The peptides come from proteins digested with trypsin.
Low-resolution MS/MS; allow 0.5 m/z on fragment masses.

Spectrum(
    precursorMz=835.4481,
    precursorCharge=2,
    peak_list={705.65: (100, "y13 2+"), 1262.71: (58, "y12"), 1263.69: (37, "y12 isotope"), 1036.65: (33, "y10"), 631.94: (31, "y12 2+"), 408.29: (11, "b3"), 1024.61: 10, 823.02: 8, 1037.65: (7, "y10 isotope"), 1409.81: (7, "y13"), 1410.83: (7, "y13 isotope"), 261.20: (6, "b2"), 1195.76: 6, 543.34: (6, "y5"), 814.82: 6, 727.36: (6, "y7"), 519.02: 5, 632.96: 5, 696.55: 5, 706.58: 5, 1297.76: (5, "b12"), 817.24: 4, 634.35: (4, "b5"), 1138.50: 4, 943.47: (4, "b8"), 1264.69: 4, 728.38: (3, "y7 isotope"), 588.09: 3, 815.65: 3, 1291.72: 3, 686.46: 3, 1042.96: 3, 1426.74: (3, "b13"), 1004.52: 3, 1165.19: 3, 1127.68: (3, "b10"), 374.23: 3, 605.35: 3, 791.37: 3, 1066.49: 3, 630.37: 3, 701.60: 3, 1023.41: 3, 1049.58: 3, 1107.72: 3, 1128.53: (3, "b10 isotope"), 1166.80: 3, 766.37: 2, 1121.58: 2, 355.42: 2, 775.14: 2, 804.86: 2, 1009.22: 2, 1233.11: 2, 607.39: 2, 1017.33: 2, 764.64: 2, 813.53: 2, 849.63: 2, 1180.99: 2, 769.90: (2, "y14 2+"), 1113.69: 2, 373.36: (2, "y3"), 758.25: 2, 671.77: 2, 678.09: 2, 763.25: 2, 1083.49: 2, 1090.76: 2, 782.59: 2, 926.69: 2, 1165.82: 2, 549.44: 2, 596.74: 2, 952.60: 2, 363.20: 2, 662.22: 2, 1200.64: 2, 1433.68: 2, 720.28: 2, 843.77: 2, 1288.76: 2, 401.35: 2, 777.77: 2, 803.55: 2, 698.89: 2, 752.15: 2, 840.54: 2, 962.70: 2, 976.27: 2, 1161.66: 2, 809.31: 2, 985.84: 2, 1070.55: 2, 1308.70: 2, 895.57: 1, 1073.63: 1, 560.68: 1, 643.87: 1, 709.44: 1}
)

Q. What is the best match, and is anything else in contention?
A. MEFPEPVIALAVEPK (almost certain, 99%)

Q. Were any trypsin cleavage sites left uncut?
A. Count: 0.